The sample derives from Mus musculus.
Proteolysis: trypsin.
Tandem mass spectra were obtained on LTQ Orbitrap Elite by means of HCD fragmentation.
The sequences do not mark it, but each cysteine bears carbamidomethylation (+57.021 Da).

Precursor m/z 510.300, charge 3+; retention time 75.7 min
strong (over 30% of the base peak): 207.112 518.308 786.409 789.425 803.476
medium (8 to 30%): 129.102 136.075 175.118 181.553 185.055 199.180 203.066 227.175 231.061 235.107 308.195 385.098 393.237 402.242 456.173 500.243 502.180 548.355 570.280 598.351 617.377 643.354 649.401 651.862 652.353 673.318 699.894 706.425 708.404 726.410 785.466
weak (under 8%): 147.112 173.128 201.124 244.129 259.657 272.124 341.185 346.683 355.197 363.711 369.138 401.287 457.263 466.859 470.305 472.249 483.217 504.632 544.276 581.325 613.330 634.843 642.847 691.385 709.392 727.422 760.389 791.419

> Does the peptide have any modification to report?
Modifications to report: none.

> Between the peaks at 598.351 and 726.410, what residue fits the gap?
The interval measures 128.059 and matches glutamine (Q), residue mass 128.059.

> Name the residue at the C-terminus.
R, that is, arginine.

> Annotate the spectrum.
y1+ at 175.118, y3+ at 401.287, y4+ at 548.355, y5+ at 649.401, y6+ at 706.425, y7+ at 803.476, y7++ at 402.242, y11++ at 651.862, y12++ at 708.404, b2+ at 227.175, b5+ at 598.351, b6+ at 726.410, b6++ at 363.711, y7-H2O+ at 785.466, y7-H2O++ at 393.237, y8-H2O++ at 457.263, y11-NH3++ at 643.354, y12-NH3++ at 699.894, b5-NH3+ at 581.325, b6-NH3+ at 709.392, b6-NH3++ at 355.197, a2+ at 199.180, internal-KD at 244.129, internal-KDQQ at 500.243

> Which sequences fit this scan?
LLKDQQPGTFLLR (0.99)